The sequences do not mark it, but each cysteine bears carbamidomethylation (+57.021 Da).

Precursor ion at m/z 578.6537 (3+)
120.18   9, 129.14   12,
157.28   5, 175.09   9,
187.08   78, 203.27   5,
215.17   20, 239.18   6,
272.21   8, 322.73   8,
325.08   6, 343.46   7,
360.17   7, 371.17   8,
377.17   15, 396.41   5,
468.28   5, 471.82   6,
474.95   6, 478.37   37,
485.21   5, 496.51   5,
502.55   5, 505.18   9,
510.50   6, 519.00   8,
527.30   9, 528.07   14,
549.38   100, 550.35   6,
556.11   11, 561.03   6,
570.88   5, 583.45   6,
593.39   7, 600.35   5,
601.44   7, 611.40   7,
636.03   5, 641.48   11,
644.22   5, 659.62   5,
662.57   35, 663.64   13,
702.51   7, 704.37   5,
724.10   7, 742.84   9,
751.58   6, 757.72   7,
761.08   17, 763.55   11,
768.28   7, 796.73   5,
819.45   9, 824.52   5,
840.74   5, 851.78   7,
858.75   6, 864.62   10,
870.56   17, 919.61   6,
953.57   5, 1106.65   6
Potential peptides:
1. TIGVKEIETTIATMAR [confident, 99%]
PTMs: none | Chemical formula: C74H132N20O25S | Share of listed intensity explained: 56% | Protein match: ATP-dependent Clp protease ATP-binding subunit ClpA (clpA, A0A1S1P5W2) | Position in protein: 434-449 | Protein's organism: Methylorubrum extorquens | Measured neutral mass: 1732.939 Da | Residues whose order the peaks leave open: T1-I2, V4-E6, I7-E8, M14-A15
Annotated peaks:
175.09,y1
377.17,y3
478.37,y4
549.38,y5
662.57,y6
763.55,y7
864.62,y8
1106.65,y10
215.17,b2
272.21,b3
870.56,b8
593.39,b11++
611.40,b6-NH3
953.57,b9-H2O
528.07,b10-H2O++
187.08,a2
550.35,y5 iso1
663.64,y6 iso1

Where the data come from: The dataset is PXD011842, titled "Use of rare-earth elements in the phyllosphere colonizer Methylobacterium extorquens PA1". Species sampled: Methylorubrum extorquens PA1. The sample: strain: PA1; material: bacterial cells. Protein digestion was performed with trypsin. How were the spectra acquired? On Orbitrap Fusion, using HCD. Fragment m/z values are accurate only to about 0.5.